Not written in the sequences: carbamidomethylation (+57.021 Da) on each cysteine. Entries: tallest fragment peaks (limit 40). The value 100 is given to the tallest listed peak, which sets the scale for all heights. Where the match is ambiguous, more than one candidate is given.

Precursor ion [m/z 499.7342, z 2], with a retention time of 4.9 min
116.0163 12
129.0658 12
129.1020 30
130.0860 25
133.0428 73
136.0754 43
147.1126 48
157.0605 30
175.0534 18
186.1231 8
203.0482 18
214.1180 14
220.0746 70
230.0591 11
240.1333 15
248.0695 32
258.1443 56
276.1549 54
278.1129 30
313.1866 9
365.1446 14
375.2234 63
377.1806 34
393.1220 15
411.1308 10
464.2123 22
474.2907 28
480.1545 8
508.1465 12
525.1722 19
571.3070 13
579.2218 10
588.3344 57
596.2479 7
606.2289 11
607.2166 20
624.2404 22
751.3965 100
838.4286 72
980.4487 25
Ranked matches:
1. CSYNVVEK 99%
Modified residues: only the fixed ones; Calculated monoisotopic mass: 997.4539 Da; Error: -0.0 ppm; Intensity explained: 87%; Backbone bonds with an ion: 7 of 7; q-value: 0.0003; Precursor neutral mass: 997.454 Da
Labelled peaks:
| m/z | ion |
|---|---|
| 147.1126 | y1 |
| 276.1549 | y2 |
| 375.2234 | y3 |
| 474.2907 | y4 |
| 588.3344 | y5 |
| 751.3965 | y6 |
| 838.4286 | y7 |
| 248.0695 | b2 |
| 411.1308 | b3 |
| 525.1722 | b4 |
| 624.2404 | b5 |
| 129.1020 | y1-H2O |
| 130.0860 | y1-NH3 |
| 258.1443 | y2-H2O |
| 571.3070 | y5-NH3 |
| 230.0591 | b2-H2O |
| 393.1220 | b3-H2O |
| 508.1465 | b4-NH3 |
| 606.2289 | b5-H2O |
| 607.2166 | b5-NH3 |
| 133.0428 | a1 |
| 220.0746 | a2 |
| 596.2479 | a5 |
| 186.1231 | int(NV-CO) |
| 214.1180 | int(NV) |
| 278.1129 | int(YN) |
| 313.1866 | int(NVV) |
| 365.1446 | int(SYN) |
| 377.1806 | int(YNV) |
| 464.2123 | int(SYNV) |
| 136.0754 | imm(Y) |

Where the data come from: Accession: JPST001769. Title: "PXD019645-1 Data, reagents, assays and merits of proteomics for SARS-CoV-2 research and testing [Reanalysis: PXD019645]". Protease used: trypsin. Instrument | Orbitrap Fusion Lumos.